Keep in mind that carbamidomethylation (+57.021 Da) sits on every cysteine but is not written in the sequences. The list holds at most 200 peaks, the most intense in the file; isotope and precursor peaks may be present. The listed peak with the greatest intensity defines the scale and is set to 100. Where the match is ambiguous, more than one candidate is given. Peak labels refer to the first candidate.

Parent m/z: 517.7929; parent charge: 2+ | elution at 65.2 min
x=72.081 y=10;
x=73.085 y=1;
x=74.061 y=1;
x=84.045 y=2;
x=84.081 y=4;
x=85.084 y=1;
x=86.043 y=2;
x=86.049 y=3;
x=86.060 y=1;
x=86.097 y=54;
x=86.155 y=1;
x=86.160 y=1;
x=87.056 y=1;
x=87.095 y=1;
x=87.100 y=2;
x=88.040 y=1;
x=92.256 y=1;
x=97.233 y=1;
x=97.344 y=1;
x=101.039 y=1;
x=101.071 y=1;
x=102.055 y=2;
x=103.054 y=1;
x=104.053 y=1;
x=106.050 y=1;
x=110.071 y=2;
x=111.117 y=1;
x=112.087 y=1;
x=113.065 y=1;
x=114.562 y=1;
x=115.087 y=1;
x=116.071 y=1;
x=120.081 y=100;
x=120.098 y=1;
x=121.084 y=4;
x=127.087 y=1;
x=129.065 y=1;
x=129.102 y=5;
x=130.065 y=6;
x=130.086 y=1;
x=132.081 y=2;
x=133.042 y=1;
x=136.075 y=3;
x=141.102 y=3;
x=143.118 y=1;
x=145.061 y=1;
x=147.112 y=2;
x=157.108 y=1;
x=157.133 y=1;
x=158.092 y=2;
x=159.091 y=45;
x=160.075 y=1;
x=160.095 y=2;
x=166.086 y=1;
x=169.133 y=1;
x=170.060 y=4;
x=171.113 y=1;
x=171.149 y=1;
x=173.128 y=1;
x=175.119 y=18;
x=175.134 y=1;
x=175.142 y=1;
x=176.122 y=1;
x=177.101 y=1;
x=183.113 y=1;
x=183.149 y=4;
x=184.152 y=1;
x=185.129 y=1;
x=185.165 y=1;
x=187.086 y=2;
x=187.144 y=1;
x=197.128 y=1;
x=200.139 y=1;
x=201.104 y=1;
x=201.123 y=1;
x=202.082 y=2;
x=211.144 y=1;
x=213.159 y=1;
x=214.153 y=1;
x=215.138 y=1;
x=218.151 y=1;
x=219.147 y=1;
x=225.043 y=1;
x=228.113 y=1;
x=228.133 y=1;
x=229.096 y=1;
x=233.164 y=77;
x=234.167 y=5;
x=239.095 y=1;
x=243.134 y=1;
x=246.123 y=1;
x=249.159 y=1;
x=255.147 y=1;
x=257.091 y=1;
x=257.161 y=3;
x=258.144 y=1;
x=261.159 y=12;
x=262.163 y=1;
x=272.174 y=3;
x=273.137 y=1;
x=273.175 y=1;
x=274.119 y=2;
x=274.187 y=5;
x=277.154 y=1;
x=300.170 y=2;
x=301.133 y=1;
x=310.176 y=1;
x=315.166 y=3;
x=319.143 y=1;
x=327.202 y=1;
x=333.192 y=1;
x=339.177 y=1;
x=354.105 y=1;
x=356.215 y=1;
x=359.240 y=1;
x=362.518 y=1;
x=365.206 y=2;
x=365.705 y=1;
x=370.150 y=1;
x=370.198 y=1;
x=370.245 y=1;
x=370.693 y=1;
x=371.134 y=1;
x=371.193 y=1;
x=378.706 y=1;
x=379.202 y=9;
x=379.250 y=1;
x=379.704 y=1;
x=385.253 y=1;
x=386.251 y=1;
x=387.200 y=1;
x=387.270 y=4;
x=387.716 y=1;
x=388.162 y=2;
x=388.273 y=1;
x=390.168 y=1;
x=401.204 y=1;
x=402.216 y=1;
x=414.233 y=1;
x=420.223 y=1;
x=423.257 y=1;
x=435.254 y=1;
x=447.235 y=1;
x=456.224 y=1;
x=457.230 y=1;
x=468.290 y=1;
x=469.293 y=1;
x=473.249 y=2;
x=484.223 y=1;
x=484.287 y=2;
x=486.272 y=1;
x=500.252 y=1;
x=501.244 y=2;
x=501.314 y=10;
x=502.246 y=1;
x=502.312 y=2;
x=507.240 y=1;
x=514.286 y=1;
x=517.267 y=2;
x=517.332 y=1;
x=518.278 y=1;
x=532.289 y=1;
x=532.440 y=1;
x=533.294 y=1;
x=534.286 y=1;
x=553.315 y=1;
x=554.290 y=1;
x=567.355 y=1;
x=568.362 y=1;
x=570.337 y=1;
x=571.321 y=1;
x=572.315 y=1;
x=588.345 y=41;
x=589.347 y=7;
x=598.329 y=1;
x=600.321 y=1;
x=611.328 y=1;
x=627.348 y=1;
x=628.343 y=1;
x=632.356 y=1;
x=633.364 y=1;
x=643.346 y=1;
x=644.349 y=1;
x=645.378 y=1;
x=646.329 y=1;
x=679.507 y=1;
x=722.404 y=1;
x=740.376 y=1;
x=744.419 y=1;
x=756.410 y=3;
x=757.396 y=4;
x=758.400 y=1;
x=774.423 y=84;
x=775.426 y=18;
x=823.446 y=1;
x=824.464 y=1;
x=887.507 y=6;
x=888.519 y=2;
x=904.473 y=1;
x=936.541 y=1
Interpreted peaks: 72.081 -> immonium V, 73.085 -> immonium V isotope, 86.097 -> immonium L/I, 87.056 -> immonium N, 112.087 -> immonium R-NH3, 120.081 -> immonium F, 121.084 -> immonium F isotope, 157.108 -> y1-H2O, 158.092 -> y1-NH3, 159.091 -> immonium W, 160.095 -> immonium W isotope, 175.119 -> y1, 176.122 -> y1 isotope, 185.165 -> internal-IV-CO, 200.139 -> internal-NI-CO, 202.082 -> internal-SN, 213.159 -> internal-IV, 228.133 -> internal-NI, 233.164 -> a2, 234.167 -> a2 isotope, 246.123 -> internal-WS-CO, 257.161 -> y2-NH3, 261.159 -> b2, 262.163 -> b2 isotope, 272.174 -> internal-LW-CO, 273.175 -> internal-LW-CO isotope, 274.119 -> internal-WS, 274.187 -> y2, 300.170 -> internal-LW, 315.166 -> internal-SNI, 327.202 -> internal-NIV, 370.150 -> internal-WSN-H2O, 370.245 -> y3-NH3, 378.706 -> y6-H2O++, 379.202 -> y6-NH3++, 379.704 -> y6-NH3++ isotope, 387.200 -> internal-LWS, 387.270 -> y3, 387.716 -> y6++, 388.162 -> internal-WSN, 388.273 -> y3 isotope, 414.233 -> internal-SNIV, 435.254 -> y7-H2O++, 447.235 -> b3, 484.287 -> y4-NH3, 501.244 -> internal-LWSN, 501.314 -> y4, 502.246 -> internal-LWSN isotope, 502.312 -> y4 isotope, 570.337 -> y5-H2O, 571.321 -> y5-NH3, 588.345 -> y5, 589.347 -> y5 isotope, 756.410 -> y6-H2O, 757.396 -> y6-NH3, 758.400 -> y6-NH3 isotope, 774.423 -> y6, 775.426 -> y6 isotope, 887.507 -> y7
Candidate: FLWSNIVR - 0.99
Modified residues: none | Chemical formula: C50H75N13O11 | Mass error: +0.3 ppm | Cleavages seen: 7 of 7 | Precursor neutral mass: 1033.571 Da | Order not fixed by the main ion series: none

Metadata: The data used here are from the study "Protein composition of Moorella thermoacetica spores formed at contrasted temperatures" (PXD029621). The sample was prepared from Moorella thermoacetica ATCC 39073. Sample conditions: strain: ATCC 39073; material: spores; treatment: sporulation at 55 °C; medium: meat liver agar; extract: total spore protein extract. Digestion enzyme: trypsin. Which instrument and fragmentation? Exactive Plus and HCD.